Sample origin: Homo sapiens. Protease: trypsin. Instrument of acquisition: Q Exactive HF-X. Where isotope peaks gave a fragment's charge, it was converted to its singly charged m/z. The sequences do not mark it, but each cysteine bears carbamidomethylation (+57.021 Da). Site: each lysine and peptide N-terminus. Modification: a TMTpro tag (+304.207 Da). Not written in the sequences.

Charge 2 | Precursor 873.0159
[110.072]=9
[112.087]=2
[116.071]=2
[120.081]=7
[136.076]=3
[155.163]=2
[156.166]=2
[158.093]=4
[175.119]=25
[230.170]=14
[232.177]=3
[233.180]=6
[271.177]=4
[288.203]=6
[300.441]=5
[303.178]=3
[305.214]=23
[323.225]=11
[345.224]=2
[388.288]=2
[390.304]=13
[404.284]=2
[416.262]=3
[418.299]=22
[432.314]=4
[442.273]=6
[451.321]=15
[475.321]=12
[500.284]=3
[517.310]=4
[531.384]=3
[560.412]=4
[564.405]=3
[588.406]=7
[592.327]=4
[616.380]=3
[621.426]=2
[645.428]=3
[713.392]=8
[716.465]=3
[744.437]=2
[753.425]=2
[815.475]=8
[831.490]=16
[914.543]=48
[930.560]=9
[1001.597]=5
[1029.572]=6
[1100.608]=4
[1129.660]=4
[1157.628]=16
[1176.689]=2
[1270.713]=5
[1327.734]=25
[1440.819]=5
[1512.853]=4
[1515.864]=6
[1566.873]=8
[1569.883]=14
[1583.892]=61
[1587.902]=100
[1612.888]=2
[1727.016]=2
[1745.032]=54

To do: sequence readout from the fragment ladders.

The 2+ precursor at m/z 873.0159 corresponds to a neutral mass of 1744.017 Da.

In the y series, reading runs from the C-terminus and begins at water plus a proton (19.018):
y1 175.119: +156.101 = R
y2 288.203: +113.084 = L/I
y(n) 416.262: +128.059 = a gap that could be Q, or A + G
y(n) 517.310: +101.048 = T
y(n) 616.380: +99.070 = V
y(n) 744.437: +128.057 = Q
y(n) 815.475: +71.038 = A
y(n) 914.543: +99.068 = V
y(n) 1029.572: +115.029 = D
y(n) 1100.608: +71.036 = A
y(n) 1157.628: +57.020 = G
y(n) 1270.713: +113.085 = L/I
y(n) 1327.734: +57.021 = G
Step from the last y ion to MH+: 417.29 = L/I with the terminal +304.21

Stepping through the b ions from the N-terminus, beginning from a proton (1.007):
b1 418.299: +417.292 = L/I with the terminal +304.21
b2 475.321: +57.022 = G
b3 588.406: +113.085 = L/I
b4 645.428: +57.022 = G
b5 716.465: +71.037 = A
b6 831.490: +115.025 = D
b7 930.560: +99.070 = V
b8 1001.597: +71.037 = A
b9 1129.660: +128.063 = Q

The steps fix LGLGADVAQVT{128.059}LR, where a mass stands for residues that they leave open. Mass does not tell L from I, so L stands for either.

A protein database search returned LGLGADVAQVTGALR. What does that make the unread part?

128.059: GA, 128.059 by calculation
Peptide mass: 1744.017 Da (calculated).

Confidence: firm, 99%
Peak identities: 112.087 imm. R-NH3, 158.093 y1-NH3, 175.119 y1, 271.177 y2-NH3, 288.203 y2, 305.214 tag ion, 390.304 a1, 416.262 y4, 418.299 b1, 475.321 b2, 500.284 y5-NH3, 517.310 y5, 560.412 a3, 588.406 b3, 616.380 y6, 645.428 b4, 716.465 b5, 744.437 y7, 815.475 y8, 831.490 b6, 914.543 y9, 930.560 b7, 1001.597 b8, 1029.572 y10, 1100.608 y11, 1129.660 b9, 1157.628 y12, 1270.713 y13, 1327.734 y14, 1745.032 p